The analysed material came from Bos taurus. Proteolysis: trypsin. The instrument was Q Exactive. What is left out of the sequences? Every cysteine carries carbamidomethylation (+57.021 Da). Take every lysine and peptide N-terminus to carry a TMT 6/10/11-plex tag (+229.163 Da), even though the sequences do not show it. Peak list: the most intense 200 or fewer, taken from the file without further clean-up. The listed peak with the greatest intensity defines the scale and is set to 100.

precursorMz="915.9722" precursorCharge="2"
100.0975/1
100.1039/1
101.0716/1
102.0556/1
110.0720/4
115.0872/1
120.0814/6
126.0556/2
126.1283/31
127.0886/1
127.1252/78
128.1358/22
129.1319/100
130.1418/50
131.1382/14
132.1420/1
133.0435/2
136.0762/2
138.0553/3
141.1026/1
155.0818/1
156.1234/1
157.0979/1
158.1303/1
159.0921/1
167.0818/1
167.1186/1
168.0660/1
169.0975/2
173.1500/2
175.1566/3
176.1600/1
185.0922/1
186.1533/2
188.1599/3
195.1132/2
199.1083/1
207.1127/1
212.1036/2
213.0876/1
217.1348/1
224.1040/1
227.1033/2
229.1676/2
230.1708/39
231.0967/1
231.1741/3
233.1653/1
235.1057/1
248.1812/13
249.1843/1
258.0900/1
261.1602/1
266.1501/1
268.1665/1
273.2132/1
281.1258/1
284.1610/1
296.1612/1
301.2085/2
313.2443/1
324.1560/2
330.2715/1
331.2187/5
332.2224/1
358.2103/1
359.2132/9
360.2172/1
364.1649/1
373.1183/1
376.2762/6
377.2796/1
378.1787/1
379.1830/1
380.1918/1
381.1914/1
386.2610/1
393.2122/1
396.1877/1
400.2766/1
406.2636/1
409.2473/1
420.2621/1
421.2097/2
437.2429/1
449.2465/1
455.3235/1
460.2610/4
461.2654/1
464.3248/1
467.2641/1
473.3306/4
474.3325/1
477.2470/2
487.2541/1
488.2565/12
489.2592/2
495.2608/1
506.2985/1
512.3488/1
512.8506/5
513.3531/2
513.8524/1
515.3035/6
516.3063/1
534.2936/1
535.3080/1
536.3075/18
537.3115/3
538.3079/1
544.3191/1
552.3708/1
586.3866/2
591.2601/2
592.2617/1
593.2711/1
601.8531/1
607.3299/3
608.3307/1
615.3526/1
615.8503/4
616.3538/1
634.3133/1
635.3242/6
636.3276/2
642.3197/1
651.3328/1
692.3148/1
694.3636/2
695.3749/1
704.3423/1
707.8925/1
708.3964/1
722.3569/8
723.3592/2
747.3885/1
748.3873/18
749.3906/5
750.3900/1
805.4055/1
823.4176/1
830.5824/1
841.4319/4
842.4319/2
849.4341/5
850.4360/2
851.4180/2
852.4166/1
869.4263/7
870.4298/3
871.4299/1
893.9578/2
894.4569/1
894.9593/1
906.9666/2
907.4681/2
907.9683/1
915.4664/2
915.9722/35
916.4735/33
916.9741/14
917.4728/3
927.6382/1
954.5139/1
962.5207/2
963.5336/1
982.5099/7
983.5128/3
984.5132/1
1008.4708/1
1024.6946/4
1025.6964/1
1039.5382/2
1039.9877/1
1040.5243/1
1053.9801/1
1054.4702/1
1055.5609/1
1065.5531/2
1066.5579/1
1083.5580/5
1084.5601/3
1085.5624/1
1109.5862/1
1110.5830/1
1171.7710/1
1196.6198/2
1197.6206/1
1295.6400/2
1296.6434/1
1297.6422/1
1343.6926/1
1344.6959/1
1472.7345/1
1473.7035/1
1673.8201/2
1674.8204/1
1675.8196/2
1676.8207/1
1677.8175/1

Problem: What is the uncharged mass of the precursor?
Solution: The expression (m/z − 1.00728) × 2 evaluates to 1829.930 Da.

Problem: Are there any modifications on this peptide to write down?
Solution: No modification to report.

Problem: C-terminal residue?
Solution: It is lysine (K).

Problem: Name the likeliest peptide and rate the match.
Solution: EEFSFLTPDCK (secure, 99%)

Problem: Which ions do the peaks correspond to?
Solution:
376.2762 → y1
536.3075 → y2
651.3328 → y3
748.3873 → y4
849.4341 → y5
962.5207 → y6
1109.5862 → y7
1196.6198 → y8
1343.6926 → y9
1472.7345 → y10
359.2132 → b1
488.2565 → b2
635.3242 → b3
722.3569 → b4
869.4263 → b5
982.5099 → b6
1083.5580 → b7
1295.6400 → b9
634.3133 → y3-NH3
704.3423 → b4-H2O
851.4180 → b5-H2O
1065.5531 → b7-H2O
331.2187 → a1
460.2610 → a2
607.3299 → a3
694.3636 → a4
841.4319 → a5
954.5139 → a6
1055.5609 → a7
906.9666 → precursor-H2O++
915.9722 → precursor++
185.0922 → PD-CO internal
199.1083 → TP internal
213.0876 → PD internal
233.1653 → FL-CO internal
261.1602 → FL internal
373.1183 → PDC internal
495.2608 → FSFL internal
102.0556 → imm(E)
120.0814 → imm(F)
133.0435 → imm(C(cam))
230.1708 → whole tag
126.1283 → tag reporter
127.1252 → tag reporter
128.1358 → tag reporter
129.1319 → tag reporter
130.1418 → tag reporter
131.1382 → tag reporter
132.1420 → tag reporter iso1
231.1741 → whole tag iso1
332.2224 → a1 iso1
360.2172 → b1 iso1
377.2796 → y1 iso1
461.2654 → a2 iso1
489.2592 → b2 iso1
537.3115 → y2 iso1
608.3307 → a3 iso1
636.3276 → b3 iso1
723.3592 → b4 iso1
749.3906 → y4 iso1
750.3900 → y4 iso2
842.4319 → a5 iso1
850.4360 → y5 iso1
852.4166 → b5-H2O iso1
870.4298 → b5 iso1
871.4299 → b5 iso2
907.4681 → precursor-H2O++ iso1
907.9683 → precursor-H2O++ iso2
916.4735 → precursor++ iso1
916.9741 → precursor++ iso2
917.4728 → precursor++ iso3
983.5128 → b6 iso1
984.5132 → b6 iso2
1066.5579 → b7-H2O iso1
1084.5601 → b7 iso1
1085.5624 → b7 iso2
1110.5830 → y7 iso1
1197.6206 → y8 iso1
1296.6434 → b9 iso1
1297.6422 → b9 iso2
1344.6959 → y9 iso1

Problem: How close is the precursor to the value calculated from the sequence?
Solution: The calculated m/z comes out at 915.9710, for an error of +1.3 ppm.

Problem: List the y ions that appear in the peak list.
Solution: y1, y2, y3, y4, y5, y6, y7, y8, y9 and y10.

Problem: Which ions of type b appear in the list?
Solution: b1, b2, b3, b4, b5, b6, b7 and b9.